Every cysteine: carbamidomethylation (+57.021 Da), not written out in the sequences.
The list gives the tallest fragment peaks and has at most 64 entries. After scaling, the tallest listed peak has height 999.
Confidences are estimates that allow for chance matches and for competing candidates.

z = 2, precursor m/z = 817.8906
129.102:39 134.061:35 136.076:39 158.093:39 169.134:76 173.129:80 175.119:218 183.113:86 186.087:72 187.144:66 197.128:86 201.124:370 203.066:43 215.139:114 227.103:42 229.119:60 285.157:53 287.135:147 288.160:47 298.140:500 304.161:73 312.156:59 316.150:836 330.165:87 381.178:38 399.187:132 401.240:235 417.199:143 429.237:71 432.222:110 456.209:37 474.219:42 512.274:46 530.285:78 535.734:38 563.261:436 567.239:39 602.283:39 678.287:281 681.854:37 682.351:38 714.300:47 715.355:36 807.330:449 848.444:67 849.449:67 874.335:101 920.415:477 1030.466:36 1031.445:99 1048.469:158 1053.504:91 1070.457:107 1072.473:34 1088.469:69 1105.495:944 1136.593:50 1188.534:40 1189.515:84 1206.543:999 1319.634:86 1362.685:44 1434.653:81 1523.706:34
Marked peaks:
* 175.119 = y1 +R
* 304.161 = y2 +E
* 432.222 = y3 +Q
* 563.261 = y4 +M
* 678.287 = y5 +D
* 807.330 = y6 +E
* 920.415 = y7 +L
* 1048.469 = y8 +Q
* 1105.495 = y9 +G
* 1206.543 = y10 +T
* 1319.634 = y11 +I
* 1434.653 = y12 +D
* 201.124 = b2 +LS
* 316.150 = b3 +D
* 429.237 = b4 +I
* 530.285 = b5 +T
* 715.355 = b7 +GQ
* 158.093 = y1-NH3
* 287.135 = y2-NH3
* 1030.466 = y8-H2O
* 1031.445 = y8-NH3
* 1088.469 = y9-NH3
* 1188.534 = y10-H2O
* 1189.515 = y10-NH3
* 183.113 = b2-H2O
* 298.140 = b3-H2O
* 512.274 = b5-H2O
* 173.129 = a2
* 401.240 = a4
* 186.087 = int(GQ)
* 187.144 = int(IT-CO)
* 197.128 = int(IT-H2O)
* 203.066 = int(SD)
* 215.139 = int(IT)
* 229.119 = int(DI)
* 312.156 = int(DIT-H2O)
* 330.165 = int(DIT)
* 417.199 = int(SDIT)
Peptide call: LSDITGQLEDMQER
P(correct): 99%
Also possible: -
Mods: none
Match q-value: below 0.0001

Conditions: Digested with trypsin. Peptides were fragmented with HCD.